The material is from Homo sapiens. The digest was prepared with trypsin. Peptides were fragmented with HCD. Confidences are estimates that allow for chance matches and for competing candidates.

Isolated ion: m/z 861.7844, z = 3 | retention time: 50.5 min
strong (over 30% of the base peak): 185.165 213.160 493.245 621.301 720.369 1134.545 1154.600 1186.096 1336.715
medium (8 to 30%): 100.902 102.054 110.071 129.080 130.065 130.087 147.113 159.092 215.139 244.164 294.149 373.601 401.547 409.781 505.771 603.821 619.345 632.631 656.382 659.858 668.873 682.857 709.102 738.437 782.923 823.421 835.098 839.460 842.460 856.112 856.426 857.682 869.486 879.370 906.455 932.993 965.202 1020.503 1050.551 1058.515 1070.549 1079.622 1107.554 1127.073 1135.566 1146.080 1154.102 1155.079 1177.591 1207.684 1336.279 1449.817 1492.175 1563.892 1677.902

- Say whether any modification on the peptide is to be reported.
  Yes, the peptide is modified: oxidation on M21.

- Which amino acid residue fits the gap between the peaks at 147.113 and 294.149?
  A difference of 147.036 is observed; it matches methionine (M) with oxidation, residue mass 147.035.

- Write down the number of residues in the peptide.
  The peptide has 22 residues.

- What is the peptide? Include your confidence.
  VLTGNPRLDLQEINNWVQAQM[Oxidation]K (prob. 99%)

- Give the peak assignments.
  102.054  imm. E
130.087  y1-NH3
147.113  y1
159.092  imm. W
185.165  a2
213.160  b2
215.139  internal LT
294.149  y2
493.245  y4
621.301  y5
659.858  b12-H2O++
668.873  b12++
720.369  y6
738.437  b7
839.460  b15++
842.460  y7-CH4SO
856.112  prec-NH3+++
906.455  y7
1020.503  y8
1079.622  b10
1127.073  y19-NH3++
1134.545  y9
1135.566  y19++
1154.102  y20-CH4SO++
1154.600  y20-CH4SO++ isotope
1177.591  y20-NH3++
1186.096  y20++
1207.684  b11
1336.715  b12
1449.817  b13
1677.902  b15